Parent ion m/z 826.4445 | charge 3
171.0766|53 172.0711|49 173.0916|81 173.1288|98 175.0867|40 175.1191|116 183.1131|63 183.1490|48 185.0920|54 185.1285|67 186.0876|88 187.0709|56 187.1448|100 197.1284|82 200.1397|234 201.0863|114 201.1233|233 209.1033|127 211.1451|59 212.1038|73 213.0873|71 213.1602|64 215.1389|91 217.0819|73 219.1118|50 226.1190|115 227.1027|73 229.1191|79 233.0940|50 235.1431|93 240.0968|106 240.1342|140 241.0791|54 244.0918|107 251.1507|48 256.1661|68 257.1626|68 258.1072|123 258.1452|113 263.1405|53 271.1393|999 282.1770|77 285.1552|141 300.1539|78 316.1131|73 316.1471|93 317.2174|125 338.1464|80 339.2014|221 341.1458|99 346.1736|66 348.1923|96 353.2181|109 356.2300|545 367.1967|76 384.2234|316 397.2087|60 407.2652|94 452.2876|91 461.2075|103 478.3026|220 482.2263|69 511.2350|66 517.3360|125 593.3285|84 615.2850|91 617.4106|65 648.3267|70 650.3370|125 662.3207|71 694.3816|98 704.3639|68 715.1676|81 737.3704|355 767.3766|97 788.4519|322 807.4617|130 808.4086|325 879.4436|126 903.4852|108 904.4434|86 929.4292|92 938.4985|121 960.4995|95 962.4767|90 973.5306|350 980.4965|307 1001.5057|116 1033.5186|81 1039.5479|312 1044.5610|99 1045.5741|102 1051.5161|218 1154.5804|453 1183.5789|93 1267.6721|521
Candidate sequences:
* (carb)-RAYQHKVGNIIDTMITDAFLK - 90%
Modifications: carbamylation on the N-terminus
Chemical formula: C110H177N31O32S
Calculated mass: 2476.2897 Da
Mass error: +8.9 ppm
Protein match: Deoxynucleoside triphosphate triphosphohydrolase SAMHD1 (SAMHD1, Q9Y3Z3)
Precursor neutral mass: 2476.312 Da
Order not shown by the fragments: R1-I10, F19-K21
Peak identities:
* 407.2652 = y3
* 478.3026 = y4
* 593.3285 = y5
* 694.3816 = y6
* 807.4617 = y7
* 938.4985 = y8
* 1039.5479 = y9
* 1154.5804 = y10
* 1267.6721 = y11

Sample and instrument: Taxonomy: Homo sapiens. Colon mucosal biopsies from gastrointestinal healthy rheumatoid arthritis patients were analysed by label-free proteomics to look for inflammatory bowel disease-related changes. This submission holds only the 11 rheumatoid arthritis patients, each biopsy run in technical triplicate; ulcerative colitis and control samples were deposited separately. Sample details: material: colon mucosa biopsy; clinical group: rheumatoid arthritis, gastrointestinal healthy; method: label-free LC-MS/MS, Q Exactive Plus, positive DDA. The protease used was trypsin. Frag. method: HCD.